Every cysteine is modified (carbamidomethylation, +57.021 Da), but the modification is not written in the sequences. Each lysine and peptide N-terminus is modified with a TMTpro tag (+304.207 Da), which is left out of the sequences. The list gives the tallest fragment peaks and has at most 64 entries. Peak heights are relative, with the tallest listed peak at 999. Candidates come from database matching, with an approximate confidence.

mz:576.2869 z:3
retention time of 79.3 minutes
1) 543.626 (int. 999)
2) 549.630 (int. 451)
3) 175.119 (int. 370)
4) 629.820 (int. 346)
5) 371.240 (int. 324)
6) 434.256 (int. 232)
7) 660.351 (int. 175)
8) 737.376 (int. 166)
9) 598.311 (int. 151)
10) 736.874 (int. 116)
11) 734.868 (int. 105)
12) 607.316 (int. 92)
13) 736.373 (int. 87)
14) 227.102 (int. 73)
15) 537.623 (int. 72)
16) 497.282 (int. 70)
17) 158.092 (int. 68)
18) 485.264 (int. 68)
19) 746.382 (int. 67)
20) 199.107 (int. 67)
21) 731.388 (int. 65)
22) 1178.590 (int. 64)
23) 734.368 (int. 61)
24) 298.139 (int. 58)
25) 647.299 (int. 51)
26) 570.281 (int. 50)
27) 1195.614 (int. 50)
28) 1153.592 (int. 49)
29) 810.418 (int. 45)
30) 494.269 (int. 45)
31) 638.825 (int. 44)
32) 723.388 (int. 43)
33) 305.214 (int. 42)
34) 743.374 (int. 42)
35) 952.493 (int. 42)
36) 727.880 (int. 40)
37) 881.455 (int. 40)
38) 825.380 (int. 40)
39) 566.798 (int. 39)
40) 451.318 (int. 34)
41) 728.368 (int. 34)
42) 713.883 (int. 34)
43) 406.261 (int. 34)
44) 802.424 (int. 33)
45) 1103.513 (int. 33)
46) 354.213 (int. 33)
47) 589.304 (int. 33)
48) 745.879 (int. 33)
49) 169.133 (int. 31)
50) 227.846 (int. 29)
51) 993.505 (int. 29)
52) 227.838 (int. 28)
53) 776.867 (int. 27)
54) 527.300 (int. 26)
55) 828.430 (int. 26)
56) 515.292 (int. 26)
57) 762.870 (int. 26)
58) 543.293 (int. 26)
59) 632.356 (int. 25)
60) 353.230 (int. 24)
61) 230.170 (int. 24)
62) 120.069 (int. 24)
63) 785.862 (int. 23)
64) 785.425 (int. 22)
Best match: EPEAASSRGS(ph)PVR
Probability correct: 0.85
Other contenders: EPEAASS(ph)RGSPVR - 0.05; EPEAAS(ph)SRGSPVR - 0.05
The doubt is over which residue is modified.
Calculated monoisotopic mass: 1725.8372 Da | Precursor error: +1.0 ppm | Share of listed intensity explained: 61% | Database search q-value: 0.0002 | Species: Homo sapiens | Precursor neutral mass: 1725.839 Da
Peak identities, taking the likeliest candidate:
158.09,y1-NH3
175.12,y1
199.11,int PE-CO
227.10,int PE
298.14,int PEA
305.21,cleaved tag
353.23,y3-H2O
354.21,y3-NH3
371.24,y3
406.26,a1
434.26,b1
485.26,y10-H3PO4 2+
497.28,y5-H3PO4
543.63,p-H3PO4 3+
566.80,b8 2+
570.28,p-H2O 3+
598.31,y12-H3PO4 2+
629.82,b10-H3PO4 2+
632.36,a3
647.30,y12 2+
660.35,b3
727.88,b12-H3PO4 2+
731.39,b4
776.87,b12 2+
802.42,b5
1195.61,y12-H3PO4

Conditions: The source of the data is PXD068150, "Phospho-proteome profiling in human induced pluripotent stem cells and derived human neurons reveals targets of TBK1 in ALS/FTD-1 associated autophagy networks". This sample is of Homo sapiens origin. The proteins had been digested by trypsin. Fragmentation was carried out by HCD.